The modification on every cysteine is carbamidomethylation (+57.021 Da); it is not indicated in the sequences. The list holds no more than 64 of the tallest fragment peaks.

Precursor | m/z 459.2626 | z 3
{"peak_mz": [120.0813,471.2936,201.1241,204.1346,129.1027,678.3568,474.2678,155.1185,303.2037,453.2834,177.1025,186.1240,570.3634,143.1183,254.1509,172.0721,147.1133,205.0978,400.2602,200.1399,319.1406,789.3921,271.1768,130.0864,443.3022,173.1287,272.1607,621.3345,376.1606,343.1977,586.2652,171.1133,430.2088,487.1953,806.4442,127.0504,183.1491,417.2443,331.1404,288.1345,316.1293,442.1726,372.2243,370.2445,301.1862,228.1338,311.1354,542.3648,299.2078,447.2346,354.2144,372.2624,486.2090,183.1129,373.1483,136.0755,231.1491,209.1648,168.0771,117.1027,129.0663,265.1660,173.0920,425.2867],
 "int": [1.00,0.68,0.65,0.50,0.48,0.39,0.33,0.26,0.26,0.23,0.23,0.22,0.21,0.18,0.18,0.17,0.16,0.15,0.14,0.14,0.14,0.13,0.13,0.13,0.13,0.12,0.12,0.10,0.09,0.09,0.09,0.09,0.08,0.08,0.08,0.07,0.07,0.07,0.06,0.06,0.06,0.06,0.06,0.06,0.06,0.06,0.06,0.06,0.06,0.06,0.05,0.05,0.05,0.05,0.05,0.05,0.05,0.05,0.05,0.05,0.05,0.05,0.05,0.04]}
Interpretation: KATVAVQGFGNVGK, 99%
Precursor mass error: +2.9 ppm
Share of listed intensity explained: 79%
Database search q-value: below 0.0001
Protein match: Glutamate dehydrogenase (HMPREF9195_02299, A0AA87NKC4)
Protein positions: 212-225
Neutral mass: 1374.766 Da
Fragment ions: 120.0813 is imm. F; 129.1027 is y1-18; 130.0864 is y1-17; 143.1183 is internal-VA-28; 147.1133 is y1; 171.1133 is internal-VA; 172.0721 is internal-GN; 173.0920 is internal-AT; 173.1287 is internal-TV-28; 177.1025 is internal-GF-28; 183.1129 is b2-17; 186.1240 is y2-18; 200.1399 is b2; 201.1241 is internal-TV; 204.1346 is y2; 205.0978 is internal-GF; 228.1338 is internal-VQ; 254.1509 is internal-ATV-18; 272.1607 is internal-ATV; 301.1862 is b3; 303.2037 is y3; 319.1406 is internal-FGN; 343.1977 is internal-ATVA; 372.2624 is a4; 376.1606 is internal-GFGN; 400.2602 is b4; 417.2443 is y4; 453.2834 is b5-18; 471.2936 is b5; 474.2678 is y5; 542.3648 is a6; 570.3634 is b6; 621.3345 is y6; 678.3568 is y7; 789.3921 is y8-17

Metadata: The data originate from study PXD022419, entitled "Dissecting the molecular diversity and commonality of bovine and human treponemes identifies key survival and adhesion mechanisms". Experimental condition: material: cell pellet. Peptides were generated by digestion with trypsin. Instrument | Q Exactive.